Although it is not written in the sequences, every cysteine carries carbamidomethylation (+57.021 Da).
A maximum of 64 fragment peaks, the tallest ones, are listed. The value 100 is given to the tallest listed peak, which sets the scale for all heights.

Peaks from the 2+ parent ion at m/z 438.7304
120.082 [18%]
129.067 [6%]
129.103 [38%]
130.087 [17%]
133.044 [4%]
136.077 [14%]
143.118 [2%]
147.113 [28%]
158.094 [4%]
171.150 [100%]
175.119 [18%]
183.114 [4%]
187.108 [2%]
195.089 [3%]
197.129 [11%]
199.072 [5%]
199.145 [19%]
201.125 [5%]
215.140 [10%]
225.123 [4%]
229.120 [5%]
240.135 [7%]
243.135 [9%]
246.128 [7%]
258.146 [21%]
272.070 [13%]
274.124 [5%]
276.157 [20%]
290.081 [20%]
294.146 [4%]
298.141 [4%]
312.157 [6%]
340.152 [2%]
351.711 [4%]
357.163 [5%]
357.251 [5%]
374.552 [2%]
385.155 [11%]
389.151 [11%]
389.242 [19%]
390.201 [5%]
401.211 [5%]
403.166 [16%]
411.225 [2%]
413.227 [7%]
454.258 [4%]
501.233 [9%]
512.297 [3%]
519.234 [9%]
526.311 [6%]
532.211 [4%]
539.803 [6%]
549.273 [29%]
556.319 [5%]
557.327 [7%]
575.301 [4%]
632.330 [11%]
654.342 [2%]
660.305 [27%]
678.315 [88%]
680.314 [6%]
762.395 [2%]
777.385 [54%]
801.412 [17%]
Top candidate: VVECLEK
Chance of being right: 99%
Precursor mass error: +4.6 ppm
Matched intensity: 71%
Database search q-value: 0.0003
Residues whose order the peaks leave open: none
Peak assignments: y1-H2O = 129.103, y1-NH3 = 130.087, imm(C(cam)) = 133.044, y1 = 147.113, a2 = 171.150, b2 = 199.145, int(VE-CO) = 201.125, int(LE-CO) = 215.140, int(LE-H2O) = 225.123, int(VE) = 229.120, int(LE) = 243.135, int(CL-CO) = 246.128, y2-H2O = 258.146, int(EC-H2O) = 272.070, int(CL) = 274.124, y2 = 276.157, int(EC) = 290.081, int(ECL-H2O) = 385.155, int(VEC) = 389.151, y3 = 389.242, int(ECL) = 403.166, int(ECLE) = 532.211, y4 = 549.273, y5-H2O = 660.305, y5 = 678.315, y6 = 777.385

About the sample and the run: Species: Arabidopsis thaliana. Conditions of this sample: strain: Col-0; genotype: wild type; material: seedlings (cotyledons); treatment: none (no lincomycin); time: 6 days after sowing; extract: soluble protein fraction. Peptides were produced with trypsin as the protease. Instrument | Q Exactive.